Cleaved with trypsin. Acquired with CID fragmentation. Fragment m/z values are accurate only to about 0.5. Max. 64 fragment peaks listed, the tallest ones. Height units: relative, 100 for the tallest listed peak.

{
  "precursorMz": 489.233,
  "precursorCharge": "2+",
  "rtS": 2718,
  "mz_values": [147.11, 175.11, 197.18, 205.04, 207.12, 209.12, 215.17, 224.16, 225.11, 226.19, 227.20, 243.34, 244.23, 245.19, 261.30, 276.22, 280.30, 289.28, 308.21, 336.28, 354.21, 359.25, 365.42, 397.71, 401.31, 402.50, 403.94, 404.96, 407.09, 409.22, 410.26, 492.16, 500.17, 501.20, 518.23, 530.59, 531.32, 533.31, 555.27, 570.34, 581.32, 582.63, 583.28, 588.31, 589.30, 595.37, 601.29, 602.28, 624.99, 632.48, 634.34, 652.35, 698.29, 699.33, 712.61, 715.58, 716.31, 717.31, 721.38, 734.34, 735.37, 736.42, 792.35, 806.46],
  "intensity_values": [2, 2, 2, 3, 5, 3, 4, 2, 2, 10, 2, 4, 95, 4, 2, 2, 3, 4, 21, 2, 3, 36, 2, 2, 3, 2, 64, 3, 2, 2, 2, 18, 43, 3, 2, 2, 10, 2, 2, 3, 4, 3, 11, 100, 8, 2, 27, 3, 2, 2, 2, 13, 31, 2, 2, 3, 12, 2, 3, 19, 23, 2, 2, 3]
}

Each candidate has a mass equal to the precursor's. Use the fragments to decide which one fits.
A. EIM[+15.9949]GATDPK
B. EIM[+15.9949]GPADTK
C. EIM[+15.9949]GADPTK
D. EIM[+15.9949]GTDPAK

A.

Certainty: 0.99
Peak labels: {"y1": 147.11, "a2": 215.17, "y2-H2O": 226.19, "y2": 244.23, "y3": 359.25, "b5-H2O": 500.17, "b5-H2O M+1": 501.20, "b5": 518.23, "y5": 531.32, "y6-H2O": 570.34, "y6": 588.31, "y6 M+1": 589.30, "b6-H2O": 601.29, "b6-H2O M+1": 602.28, "b7-H2O": 716.31, "b7": 734.34, "y7": 735.37, "y7 M+1": 736.42}